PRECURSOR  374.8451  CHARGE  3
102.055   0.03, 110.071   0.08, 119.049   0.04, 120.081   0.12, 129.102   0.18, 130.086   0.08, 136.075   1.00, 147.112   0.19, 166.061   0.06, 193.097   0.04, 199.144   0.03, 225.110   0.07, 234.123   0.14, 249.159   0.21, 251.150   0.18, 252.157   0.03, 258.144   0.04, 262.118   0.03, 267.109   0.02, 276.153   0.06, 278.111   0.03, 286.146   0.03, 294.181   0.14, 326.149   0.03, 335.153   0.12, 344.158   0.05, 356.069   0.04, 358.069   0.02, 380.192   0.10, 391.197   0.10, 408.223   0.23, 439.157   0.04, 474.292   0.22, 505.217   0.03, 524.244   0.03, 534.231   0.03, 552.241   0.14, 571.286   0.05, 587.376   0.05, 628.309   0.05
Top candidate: IHEN[Deamidated]GYNFK 99%
Chemical formula: C51H71N13O16; Precursor error: -0.6 ppm; Cleavages seen: 8 of 8; Precursor neutral mass: 1121.513 Da
Fragment ions:
E immonium 102.055
H immonium 110.071
F immonium 120.081
y1-H2O 129.102
y1-NH3 130.086
Y immonium 136.075
y1 147.112
int(NF-CO) 234.123
b2 251.150
int(NF) 262.118
int(HE) 267.109
int(YN) 278.111
y4++ 286.146
y2 294.181
b3 380.192
y3-NH3 391.197
y3 408.223
int(HEN[Deamidated]G) 439.157
y8++ 505.217
a5 524.244
b5-H2O 534.231
b5 552.241
y4 571.286
y5 628.309

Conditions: Derived from Homo sapiens. The sample: material: FFPE prostate tissue; method: super-SILAC spike-in, SAX fractionation, Q Exactive. Enzyme: trypsin. Fragmentation was carried out by HCD.